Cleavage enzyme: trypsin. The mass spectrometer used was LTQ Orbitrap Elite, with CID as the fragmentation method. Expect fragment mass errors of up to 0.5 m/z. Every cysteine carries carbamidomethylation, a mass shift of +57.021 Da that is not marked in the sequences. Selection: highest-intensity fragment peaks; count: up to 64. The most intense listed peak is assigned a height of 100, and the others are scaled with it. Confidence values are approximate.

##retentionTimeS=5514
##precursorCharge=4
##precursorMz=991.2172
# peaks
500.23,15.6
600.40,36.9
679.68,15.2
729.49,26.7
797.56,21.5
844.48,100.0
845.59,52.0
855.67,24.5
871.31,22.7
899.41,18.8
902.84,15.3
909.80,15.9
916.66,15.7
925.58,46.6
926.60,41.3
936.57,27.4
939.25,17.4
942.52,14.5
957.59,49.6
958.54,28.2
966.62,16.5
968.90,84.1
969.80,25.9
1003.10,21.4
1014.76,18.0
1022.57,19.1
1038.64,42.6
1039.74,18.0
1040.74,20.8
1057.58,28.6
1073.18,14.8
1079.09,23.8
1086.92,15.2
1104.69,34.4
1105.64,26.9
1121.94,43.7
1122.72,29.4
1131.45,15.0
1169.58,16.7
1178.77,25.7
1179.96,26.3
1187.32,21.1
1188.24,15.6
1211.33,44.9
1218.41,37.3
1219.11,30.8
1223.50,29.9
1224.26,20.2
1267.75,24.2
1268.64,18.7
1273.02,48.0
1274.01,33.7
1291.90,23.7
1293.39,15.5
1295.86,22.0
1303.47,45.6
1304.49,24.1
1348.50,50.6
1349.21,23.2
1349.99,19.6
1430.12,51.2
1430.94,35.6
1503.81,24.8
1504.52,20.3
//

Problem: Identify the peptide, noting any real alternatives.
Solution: YFM(ox)LNKPQGYVCSTDDPDHPTVLYFLDEPVAWK, 0.95

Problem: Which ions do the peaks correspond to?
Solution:
  600.40 y5
  729.49 y6
  844.48 y7
  957.59 y8
  1104.69 y9
  1267.75 y10
  1179.96 y20²⁺
  1303.47 y22²⁺
  1131.45 y29³⁺
  1218.41 y31³⁺
  1038.64 b8
  679.68 b11²⁺
  968.90 b16²⁺
  1291.90 b22²⁺
  1348.50 b23²⁺
  1430.12 b24²⁺
  1121.94 b28³⁺
  1273.02 b32³⁺
  845.59 y7 13C
  958.54 y8 13C
  1039.74 b8 13C
  1105.64 y9 13C
  1268.64 y10 13C

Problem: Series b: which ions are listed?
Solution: b8, b11, b16, b22, b23, b24, b28 and b32.

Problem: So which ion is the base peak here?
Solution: m/z 844.48: y7, the last 7 residues (DEPVAWK), charge 1+.